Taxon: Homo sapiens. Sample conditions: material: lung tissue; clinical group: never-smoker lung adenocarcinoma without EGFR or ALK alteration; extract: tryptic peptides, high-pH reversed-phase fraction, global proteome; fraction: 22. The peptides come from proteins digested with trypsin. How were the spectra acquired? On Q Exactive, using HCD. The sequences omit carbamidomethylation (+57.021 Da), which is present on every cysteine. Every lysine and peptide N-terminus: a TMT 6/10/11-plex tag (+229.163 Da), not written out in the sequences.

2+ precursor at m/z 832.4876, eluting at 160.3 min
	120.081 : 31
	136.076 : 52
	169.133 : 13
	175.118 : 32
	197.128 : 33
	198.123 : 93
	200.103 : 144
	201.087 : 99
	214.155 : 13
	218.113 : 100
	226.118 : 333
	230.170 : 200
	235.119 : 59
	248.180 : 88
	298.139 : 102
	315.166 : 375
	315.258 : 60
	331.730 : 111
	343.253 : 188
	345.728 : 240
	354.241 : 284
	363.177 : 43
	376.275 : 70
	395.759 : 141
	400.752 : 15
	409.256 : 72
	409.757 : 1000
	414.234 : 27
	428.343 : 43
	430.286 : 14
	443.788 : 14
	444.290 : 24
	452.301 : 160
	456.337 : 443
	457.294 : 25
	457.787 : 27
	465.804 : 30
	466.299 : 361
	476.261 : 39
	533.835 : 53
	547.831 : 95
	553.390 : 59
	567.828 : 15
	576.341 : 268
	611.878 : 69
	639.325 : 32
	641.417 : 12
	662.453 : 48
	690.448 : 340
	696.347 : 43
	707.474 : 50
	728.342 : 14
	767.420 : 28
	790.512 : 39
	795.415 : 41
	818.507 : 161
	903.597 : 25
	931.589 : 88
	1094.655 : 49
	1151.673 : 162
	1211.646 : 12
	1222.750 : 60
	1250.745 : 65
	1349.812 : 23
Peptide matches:
  LLPHQLYGVVPQA (secure, 99%)
Mods: only the fixed ones; Share of listed intensity explained: 63%; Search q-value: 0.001; Protein match: DNA repair protein XRCC1 (XRCC1, P18887)
Peak identities: imm Y (136.076); int(VP-28) (169.133); int(VP) (197.128); int(PQ-28) (198.123); y2-18 (200.103); y2-17 (201.087); y2 (218.113); int(PQ) (226.118); cleaved tag (230.170); int(PH) (235.119); y3-17 (298.139); y3 (315.166); a1 (315.258); b1 (343.253); int(PHQ) (363.177); y4 (414.234); a2 (428.343); b2 (456.337); b6-18(2+) (457.294); b6-17(2+) (457.787); b6(2+) (466.299); int(LPHQ) (476.261); b7(2+) (547.831); b3 (553.390); b8-17(2+) (567.828); b8(2+) (576.341); int(PHQLY) (639.325); a4 (662.453); b4 (690.448); int(PHQLYG) (696.347); a5 (790.512); b5 (818.507); a6 (903.597); b6 (931.589); b7 (1094.655); b8 (1151.673); a9 (1222.750); b9 (1250.745); b10 (1349.812)